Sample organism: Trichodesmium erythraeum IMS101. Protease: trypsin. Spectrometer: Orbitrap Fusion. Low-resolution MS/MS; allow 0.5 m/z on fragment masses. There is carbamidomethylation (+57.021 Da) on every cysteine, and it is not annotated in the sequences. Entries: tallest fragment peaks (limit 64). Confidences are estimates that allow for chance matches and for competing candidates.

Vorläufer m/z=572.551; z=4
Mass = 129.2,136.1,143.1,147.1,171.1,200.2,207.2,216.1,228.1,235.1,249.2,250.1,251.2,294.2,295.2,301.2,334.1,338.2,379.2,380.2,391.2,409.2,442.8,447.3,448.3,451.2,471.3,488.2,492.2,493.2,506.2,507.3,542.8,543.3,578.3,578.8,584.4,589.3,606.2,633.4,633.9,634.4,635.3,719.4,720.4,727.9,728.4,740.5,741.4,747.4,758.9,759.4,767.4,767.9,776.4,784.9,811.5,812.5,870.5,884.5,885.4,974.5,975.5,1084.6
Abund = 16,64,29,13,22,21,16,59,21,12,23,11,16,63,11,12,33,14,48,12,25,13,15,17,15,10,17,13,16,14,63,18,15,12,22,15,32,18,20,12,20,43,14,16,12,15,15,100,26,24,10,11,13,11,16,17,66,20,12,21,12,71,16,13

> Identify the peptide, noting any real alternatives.
TNYININGNQASLHIKPDFK, 99%

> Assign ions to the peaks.
147.1 -> y1+; 294.2 -> y2+; 409.2 -> y3+; 506.2 -> y4+; 634.4 -> y5+; 747.4 -> y6+; 884.5 -> y7+; 442.8 -> y7++; 1084.6 -> y9+; 542.8 -> y9++; 578.8 -> y10++; 728.4 -> y13++; 784.9 -> y14++; 216.1 -> b2+; 379.2 -> b3+; 492.2 -> b4+; 606.2 -> b5+; 719.4 -> b6+; 391.2 -> y3-H2O+; 488.2 -> y4-H2O+; 589.3 -> b5-NH3+; 136.1 -> Imm-Y; 380.2 -> b3+ isotope; 507.3 -> y4+ isotope; 635.3 -> y5+ isotope; 885.4 -> y7+ isotope

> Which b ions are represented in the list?
b2, b3, b4, b5 and b6.